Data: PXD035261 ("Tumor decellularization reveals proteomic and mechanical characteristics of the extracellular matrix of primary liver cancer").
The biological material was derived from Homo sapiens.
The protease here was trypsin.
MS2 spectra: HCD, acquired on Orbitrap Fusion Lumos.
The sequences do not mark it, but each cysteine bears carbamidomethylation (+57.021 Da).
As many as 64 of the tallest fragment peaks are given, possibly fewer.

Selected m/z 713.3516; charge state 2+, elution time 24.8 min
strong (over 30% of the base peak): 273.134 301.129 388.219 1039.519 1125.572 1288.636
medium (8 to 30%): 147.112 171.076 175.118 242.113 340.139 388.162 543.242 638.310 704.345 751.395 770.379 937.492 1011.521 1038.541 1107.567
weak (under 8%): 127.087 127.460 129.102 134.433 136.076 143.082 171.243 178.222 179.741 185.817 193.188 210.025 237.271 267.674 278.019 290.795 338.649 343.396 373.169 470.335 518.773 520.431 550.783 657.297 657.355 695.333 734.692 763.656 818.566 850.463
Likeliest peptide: HYSTSVITSSSTR
Assignment confidence: near certain, 99%
Alternative assignments: -
Modifications: none
Molecular formula: C59H96N18O23
Theoretical neutral mass: 1424.6896 Da
Bond coverage: 8 of 12
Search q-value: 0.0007
Source protein: Nidogen-1 (NID1, P14543)
Location: 575-587
Observed mass: 1424.689 Da
Peak identities:
  175.12 y1
  638.31 y6
  751.40 y7
  850.46 y8
  937.49 y9
  1038.54 y10
  1125.57 y11
  1288.64 y12
  301.13 b2
  388.16 b3
  1107.57 y11-H2O
  657.30 b6-H2O
  770.38 b7-H2O
  273.13 a2
  704.35 precursor-H2O++
  136.08 imm. Y